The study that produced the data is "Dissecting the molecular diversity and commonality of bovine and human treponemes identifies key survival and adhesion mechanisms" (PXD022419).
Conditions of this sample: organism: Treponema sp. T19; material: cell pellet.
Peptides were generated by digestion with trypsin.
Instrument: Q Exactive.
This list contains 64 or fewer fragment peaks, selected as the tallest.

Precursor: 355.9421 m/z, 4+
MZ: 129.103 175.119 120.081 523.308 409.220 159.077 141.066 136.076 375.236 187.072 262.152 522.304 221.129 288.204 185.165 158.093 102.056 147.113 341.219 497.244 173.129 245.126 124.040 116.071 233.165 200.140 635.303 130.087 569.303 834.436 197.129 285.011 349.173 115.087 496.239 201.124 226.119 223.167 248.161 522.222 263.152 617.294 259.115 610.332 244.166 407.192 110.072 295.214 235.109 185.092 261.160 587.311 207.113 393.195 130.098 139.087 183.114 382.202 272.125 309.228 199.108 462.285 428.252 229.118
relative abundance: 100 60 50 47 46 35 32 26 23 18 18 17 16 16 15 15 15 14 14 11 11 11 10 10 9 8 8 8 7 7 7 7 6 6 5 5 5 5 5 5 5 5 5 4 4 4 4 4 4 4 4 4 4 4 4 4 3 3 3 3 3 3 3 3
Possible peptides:
1) AKIDYKDPDSLR	0.99
Modified residues: none
Elemental formula: C62H101N17O21
Precursor mass error: +2.5 ppm
Intensity explained: 23%
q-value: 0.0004
Order taken from the database: A1-K2, I3-D4, Y5-D7, P8-D9
Labelled peaks:
136.076: imm Y
158.093: y1-17
175.119: y1
183.114: b2-17
200.140: b2
288.204: y2
295.214: b3-18
375.236: y3
407.192: internal DYK
428.252: b4
522.222: internal DYKD
569.303: y5-18
587.311: y5
834.436: b7